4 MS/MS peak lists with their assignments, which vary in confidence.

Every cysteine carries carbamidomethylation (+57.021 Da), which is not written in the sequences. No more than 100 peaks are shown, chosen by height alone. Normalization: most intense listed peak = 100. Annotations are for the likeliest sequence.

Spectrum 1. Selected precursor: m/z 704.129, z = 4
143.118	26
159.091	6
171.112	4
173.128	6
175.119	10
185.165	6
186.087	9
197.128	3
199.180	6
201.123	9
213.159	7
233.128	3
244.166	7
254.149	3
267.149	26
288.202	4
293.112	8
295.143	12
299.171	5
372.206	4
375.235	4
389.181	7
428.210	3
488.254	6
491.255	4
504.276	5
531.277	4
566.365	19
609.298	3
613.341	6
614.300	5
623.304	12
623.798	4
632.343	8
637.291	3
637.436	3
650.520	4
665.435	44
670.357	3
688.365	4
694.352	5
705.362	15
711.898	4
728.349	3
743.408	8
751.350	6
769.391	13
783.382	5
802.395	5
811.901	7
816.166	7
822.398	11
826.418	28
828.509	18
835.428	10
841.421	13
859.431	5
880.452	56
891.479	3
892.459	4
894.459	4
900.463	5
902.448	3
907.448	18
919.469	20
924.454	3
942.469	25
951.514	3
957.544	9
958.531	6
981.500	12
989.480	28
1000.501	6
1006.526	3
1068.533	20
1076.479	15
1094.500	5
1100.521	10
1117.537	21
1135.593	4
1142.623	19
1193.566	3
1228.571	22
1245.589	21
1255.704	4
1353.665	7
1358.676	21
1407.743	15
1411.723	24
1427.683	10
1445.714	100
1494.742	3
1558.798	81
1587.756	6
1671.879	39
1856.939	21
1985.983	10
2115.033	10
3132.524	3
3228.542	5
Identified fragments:
* 143.118 = a2
* 171.112 = b2
* 173.128 = int. IS-CO
* 175.119 = y1
* 186.087 = int. GQ
* 197.128 = b4-NH3 2+
* 201.123 = int. IS
* 254.149 = int. PGV
* 293.112 = int. YE
* 299.171 = int. GQL
* 375.235 = y3
* 504.276 = y4
* 566.365 = b6
* 614.300 = y10-H2O 2+
* 623.304 = y10 2+
* 632.343 = y5
* 637.436 = a7
* 665.435 = b7
* 769.391 = y6
* 826.418 = y7
* 828.509 = b8
* 880.452 = b24 3+
* 891.479 = y15-H2O 2+
* 900.463 = y15 2+
* 957.544 = b9
* 989.480 = y8
* 1100.521 = y9-NH3
* 1117.537 = y9
* 1142.623 = b11
* 1228.571 = y10-NH3
* 1245.589 = y10
* 1255.704 = b12
* 1358.676 = y11
* 1427.683 = y12-H2O
* 1445.714 = y12
* 1558.798 = y13
* 1671.879 = y14
* 1856.939 = y16
* 1985.983 = y17
What it could be:
1. GLK(me)PGVVYEGQLISIQQYGHQEVTR (85%)

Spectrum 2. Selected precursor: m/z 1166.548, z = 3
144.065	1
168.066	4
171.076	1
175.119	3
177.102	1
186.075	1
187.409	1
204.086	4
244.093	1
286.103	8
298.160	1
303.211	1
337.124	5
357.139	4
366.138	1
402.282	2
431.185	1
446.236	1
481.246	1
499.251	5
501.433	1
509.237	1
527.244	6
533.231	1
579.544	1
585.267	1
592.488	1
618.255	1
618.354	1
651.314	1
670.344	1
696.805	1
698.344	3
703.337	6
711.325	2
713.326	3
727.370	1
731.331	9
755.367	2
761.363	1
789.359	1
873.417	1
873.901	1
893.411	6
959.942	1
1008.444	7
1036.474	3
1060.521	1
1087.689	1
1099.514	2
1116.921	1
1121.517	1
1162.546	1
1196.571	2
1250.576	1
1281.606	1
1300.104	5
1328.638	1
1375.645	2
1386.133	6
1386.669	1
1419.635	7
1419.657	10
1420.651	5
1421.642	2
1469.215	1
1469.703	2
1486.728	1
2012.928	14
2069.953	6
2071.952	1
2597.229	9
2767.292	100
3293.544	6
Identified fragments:
* 171.076 = int. P(ox)G
* 175.119 = y1
* 177.102 = a2
* 244.093 = int. GDA
* 286.103 = int. P(ox)GD
* 303.211 = y2
* 357.139 = int. P(ox)GDA
* 402.282 = y3
* 527.244 = int. P(ox)GQID
* 585.267 = int. P(ox)GPP(ox)GF
* 618.255 = b7
* 618.354 = y5
* 703.337 = a8
* 713.326 = b8-H2O
* 731.331 = b8
* 789.359 = y14 2+
* 873.417 = y16 2+
* 893.411 = y7
* 1008.444 = y8
* 1121.517 = y9
* 1250.576 = y24 2+
* 1375.645 = y27-NH3 2+
* 1419.657 = y12
* 1420.651 = y12 isotope
* 1421.642 = y12 2nd isotope
* 1469.215 = y29 2+
* 2012.928 = y19
* 2069.953 = y20
* 2597.229 = y25
* 2767.292 = y27
* 3293.544 = y33
What it could be:
1. GFP(ox)GDAGLP(ox)GPP(ox)GFLGPP(ox)GPAGTP(ox)GQIDCDTDVKR (35%)

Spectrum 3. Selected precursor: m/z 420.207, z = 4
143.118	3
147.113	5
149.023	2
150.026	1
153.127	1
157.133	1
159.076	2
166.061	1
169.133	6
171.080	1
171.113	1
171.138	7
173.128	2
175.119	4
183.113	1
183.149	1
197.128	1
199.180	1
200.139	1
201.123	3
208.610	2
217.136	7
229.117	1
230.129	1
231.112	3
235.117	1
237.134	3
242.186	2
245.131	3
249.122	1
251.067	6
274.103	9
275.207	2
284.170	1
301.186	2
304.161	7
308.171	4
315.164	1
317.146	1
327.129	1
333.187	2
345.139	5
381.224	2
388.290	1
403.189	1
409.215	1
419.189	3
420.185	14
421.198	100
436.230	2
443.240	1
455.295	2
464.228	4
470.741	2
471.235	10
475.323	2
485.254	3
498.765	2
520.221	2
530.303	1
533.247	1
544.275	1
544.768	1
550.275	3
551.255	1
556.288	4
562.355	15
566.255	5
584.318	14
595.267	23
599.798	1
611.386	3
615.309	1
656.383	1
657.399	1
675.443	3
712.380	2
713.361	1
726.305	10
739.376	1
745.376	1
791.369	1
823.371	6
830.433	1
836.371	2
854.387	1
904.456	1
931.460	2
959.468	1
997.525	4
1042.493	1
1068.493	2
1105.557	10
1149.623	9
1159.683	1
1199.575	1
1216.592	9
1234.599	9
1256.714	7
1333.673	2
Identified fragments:
* 147.113 = y1
* 159.076 = b2
* 274.103 = b3
* 284.170 = y2
* 317.146 = a4
* 327.129 = b4-H2O
* 345.139 = b4
* 381.224 = y3
* 471.235 = y7-NH3 2+
* 544.768 = y8-NH3 2+
* 830.433 = y6
* 1105.557 = y8
* 1216.592 = y9-H2O
* 1234.599 = y9
* 1333.673 = y10
What it could be:
1. TGDAVEFQCK(me)FPHK (85%)

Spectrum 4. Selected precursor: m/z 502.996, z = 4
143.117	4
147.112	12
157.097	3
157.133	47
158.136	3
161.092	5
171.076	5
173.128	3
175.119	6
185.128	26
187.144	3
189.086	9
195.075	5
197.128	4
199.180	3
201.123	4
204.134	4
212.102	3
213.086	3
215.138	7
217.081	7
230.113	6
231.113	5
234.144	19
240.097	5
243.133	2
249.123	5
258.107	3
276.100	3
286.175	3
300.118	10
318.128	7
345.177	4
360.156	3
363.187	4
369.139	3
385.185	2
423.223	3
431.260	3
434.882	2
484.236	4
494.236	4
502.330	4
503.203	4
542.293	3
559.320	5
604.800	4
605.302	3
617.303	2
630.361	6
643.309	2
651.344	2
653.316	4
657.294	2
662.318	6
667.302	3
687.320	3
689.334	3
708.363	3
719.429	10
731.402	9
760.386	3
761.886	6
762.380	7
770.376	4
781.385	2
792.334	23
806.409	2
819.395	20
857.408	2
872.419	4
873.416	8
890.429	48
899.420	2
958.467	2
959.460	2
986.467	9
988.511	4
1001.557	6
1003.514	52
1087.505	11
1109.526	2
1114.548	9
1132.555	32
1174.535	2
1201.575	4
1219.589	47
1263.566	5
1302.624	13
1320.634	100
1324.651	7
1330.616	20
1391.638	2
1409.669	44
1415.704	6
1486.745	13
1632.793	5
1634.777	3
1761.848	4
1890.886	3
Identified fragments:
* 147.112 = y1
* 212.102 = b2-H2O
* 213.086 = b2-NH3
* 230.113 = b2
* 423.223 = y3
* 604.800 = y9 2+
* 605.302 = y9 2+ isotope
* 761.886 = y12 2+
* 890.429 = y14 2+
* 1109.526 = y8
* 1324.651 = b11-H2O
* 1409.669 = y11
* 1632.793 = y13-H2O
* 1761.848 = y14-H2O
* 1890.886 = y15-NH3
What it could be:
1. TQEQISNVK(me)YHEDFEK (80%)

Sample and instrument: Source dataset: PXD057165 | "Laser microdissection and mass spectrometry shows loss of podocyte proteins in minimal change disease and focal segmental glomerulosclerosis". The specimen is from Homo sapiens. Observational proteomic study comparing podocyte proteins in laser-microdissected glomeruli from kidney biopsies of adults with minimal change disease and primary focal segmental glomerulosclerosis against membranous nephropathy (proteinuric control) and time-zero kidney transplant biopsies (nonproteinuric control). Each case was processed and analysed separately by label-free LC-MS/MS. FFPE kidney sections on PEN slides, deparaffinized; glomeruli laser-microdissected; proteins extracted by heating at 98°C in Tris/zwittergent, reduced with TCEP, alkylated with iodoacetamide, digested with trypsin/LysC; label-free LC-MS/MS on Q Exactive. Digestion was done with trypsin. The peptides were measured on Q Exactive.